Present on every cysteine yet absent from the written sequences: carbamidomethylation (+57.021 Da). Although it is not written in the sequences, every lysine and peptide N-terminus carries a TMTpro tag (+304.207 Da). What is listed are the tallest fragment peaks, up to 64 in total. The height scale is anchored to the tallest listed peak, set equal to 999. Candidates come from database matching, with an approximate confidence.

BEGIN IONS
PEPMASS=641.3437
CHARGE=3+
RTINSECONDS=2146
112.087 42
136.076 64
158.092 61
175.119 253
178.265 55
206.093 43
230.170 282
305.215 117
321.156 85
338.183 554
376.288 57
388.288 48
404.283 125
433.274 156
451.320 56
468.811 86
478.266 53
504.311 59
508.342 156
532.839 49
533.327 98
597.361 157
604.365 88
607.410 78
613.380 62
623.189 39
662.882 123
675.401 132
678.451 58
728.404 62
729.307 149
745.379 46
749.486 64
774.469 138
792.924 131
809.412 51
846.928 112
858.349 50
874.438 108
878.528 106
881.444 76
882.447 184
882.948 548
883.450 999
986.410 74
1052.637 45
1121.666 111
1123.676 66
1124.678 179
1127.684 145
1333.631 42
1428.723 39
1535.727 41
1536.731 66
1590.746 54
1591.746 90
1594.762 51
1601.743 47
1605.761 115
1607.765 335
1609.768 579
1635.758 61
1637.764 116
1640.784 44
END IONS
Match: QAKQEMMEYR (prob. 99%)
Mods: only the fixed ones
Elemental formula: C70[13C]14H138N18[15N]4O24S2
Calculated monoisotopic mass: 1921.0047 Da
Mass error: +2.4 ppm
From protein: Desmin (Des, P31001)
Fragment assignments: 338.18 is y2, 175.12 is y1, 597.36 is b5(2+), 433.27 is b1, 729.31 is y5, 792.92 is b8(2+), 662.88 is b6(2+), 305.22 is intact tag, 468.81 is b3(2+), 321.16 is y2-17, 986.41 is y7, 136.08 is Y immonium, 728.40 is b7(2+), 158.09 is y1-17, 504.31 is b2, 858.35 is y6, 532.84 is b4(2+), 745.38 is y9(2+), 112.09 is R-17 immonium

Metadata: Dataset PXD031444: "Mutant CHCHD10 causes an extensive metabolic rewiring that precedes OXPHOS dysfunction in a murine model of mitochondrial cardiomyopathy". Sample from Mus musculus. Experimental condition: material: heart. enzyme=trypsin. Instrument = Orbitrap Fusion Lumos; fragmentation = HCD.